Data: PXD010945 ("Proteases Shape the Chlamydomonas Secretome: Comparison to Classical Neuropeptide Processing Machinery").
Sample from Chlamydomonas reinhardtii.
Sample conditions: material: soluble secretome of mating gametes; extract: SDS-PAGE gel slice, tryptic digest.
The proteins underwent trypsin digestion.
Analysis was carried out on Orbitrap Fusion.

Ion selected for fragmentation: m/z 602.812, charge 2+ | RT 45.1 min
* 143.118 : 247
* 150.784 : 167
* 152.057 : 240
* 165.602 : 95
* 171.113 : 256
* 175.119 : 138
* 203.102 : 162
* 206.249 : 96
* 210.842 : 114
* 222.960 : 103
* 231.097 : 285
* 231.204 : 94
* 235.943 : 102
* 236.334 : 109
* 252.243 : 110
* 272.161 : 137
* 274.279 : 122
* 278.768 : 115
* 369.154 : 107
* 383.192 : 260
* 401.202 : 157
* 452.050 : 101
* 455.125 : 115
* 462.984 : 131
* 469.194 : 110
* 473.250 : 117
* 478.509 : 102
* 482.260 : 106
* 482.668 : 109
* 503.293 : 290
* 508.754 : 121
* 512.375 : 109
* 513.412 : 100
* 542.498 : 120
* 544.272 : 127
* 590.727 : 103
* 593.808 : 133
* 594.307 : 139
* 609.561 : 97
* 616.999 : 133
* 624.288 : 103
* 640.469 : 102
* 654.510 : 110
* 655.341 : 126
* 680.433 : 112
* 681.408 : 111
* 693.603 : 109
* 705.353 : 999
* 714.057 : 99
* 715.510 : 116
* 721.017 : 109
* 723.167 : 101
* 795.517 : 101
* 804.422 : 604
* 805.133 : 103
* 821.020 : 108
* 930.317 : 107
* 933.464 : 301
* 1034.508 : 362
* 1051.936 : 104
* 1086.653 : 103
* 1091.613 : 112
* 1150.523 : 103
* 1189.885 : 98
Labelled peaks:
143.12: a2
171.11: b2
175.12: y1
203.10: internal TE-CO
231.10: internal TE
272.16: b3
383.19: b4-H2O
401.20: b4
482.26: b5-H2O
503.29: y4
508.75: y9-H2O++
544.27: y10-H2O++
593.81: p-H2O++
594.31: p-H2O++ M+1
705.35: y6
804.42: y7
933.46: y8
1034.51: y9
Interpretation: VATEVSDNLTR (prob. 0.99)
Calculated mass: 1203.6095 Da
Share of listed intensity explained: 48%
Source protein: Dynein gamma chain, flagellar outer arm (ODA2, Q39575)
Residues: 1152-1162
Taxon: Chlamydomonas reinhardtii
Order taken from the database: V1-A2, S6-D7, N8-T10